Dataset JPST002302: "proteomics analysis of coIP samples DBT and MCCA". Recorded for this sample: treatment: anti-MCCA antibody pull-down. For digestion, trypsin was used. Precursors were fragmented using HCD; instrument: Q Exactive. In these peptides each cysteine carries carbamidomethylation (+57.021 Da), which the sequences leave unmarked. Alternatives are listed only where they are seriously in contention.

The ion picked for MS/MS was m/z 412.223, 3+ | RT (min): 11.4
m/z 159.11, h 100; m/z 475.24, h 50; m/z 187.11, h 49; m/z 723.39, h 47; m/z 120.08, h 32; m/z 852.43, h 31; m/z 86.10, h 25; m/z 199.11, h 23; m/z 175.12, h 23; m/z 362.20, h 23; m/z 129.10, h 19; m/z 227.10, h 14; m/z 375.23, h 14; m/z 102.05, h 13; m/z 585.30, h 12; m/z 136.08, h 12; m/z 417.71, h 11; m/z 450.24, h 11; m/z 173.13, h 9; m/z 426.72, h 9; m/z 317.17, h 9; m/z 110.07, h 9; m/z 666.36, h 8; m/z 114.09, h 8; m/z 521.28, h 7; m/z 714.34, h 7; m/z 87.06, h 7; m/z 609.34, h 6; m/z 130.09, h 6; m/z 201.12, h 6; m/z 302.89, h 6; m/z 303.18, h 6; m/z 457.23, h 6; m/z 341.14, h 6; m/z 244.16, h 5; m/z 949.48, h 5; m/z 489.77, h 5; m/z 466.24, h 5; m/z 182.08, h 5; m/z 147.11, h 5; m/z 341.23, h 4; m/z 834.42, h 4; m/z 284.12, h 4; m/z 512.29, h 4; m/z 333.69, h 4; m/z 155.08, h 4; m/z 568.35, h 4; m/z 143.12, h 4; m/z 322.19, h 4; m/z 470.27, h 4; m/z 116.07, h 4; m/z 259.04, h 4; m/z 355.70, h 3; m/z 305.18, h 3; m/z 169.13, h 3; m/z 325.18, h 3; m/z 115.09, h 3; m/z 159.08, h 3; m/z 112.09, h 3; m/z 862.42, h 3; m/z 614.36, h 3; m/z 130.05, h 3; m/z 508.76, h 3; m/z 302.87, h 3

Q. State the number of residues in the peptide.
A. A total of 12 residues.

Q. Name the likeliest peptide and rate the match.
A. SVVPQ(+0.98)GGPHSLR (99%)

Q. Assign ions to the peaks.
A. immonium L/I 86.10; immonium H 110.07; immonium R-NH3 112.09; internal GP 155.08; a2 159.11; internal SL-CO 173.13; y1 175.12; b2 187.11; internal PQ(+0.98)-CO 199.11; internal SL 201.12; internal PQ(+0.98) 227.10; internal PQ(+0.98)G 284.12; y5++ 305.18; y9+++ 317.17; y6++ 333.69; internal PQ(+0.98)GG 341.14; y7++ 362.20; y3 375.23; y8-H2O++ 417.71; y8++ 426.72; y9-H2O++ 466.24; y9++ 475.24; y4 512.29; y5 609.34; y6 666.36; y7 723.39; y8-H2O 834.42; y8 852.43; y9 949.48